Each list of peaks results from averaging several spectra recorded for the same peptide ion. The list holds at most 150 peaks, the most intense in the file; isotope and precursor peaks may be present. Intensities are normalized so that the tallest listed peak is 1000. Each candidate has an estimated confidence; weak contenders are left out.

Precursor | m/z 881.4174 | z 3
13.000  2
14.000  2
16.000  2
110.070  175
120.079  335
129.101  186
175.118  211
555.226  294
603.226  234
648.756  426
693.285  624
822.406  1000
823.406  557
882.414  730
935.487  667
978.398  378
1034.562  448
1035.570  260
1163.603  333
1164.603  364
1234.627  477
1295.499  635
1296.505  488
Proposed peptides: {"AN(+0.98)SGHPGAPMGMADIAEVLWNDFLK": 0.90}
Mods: deamidation on N2; Chemical formula: C117H176N30O36S2; Monoisotopic mass: 2641.2305 Da
Interpreted peaks: Imm-H 110.070 | Imm-F 120.079 | y1-H2O 129.101 | b12++ 555.226 | internal PMGMAD 603.226 | b8 693.285 | y6 822.406 | y6 isotope 823.406 | y7 935.487 | b11 978.398 | y8 1034.562 | y8 isotope 1035.570 | y9 1163.603 | y9 isotope 1164.603 | y10 1234.627 | b14 1295.499 | b14 isotope 1296.505

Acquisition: The sample was prepared from Escherichia coli. Fragmentation technique: HCD.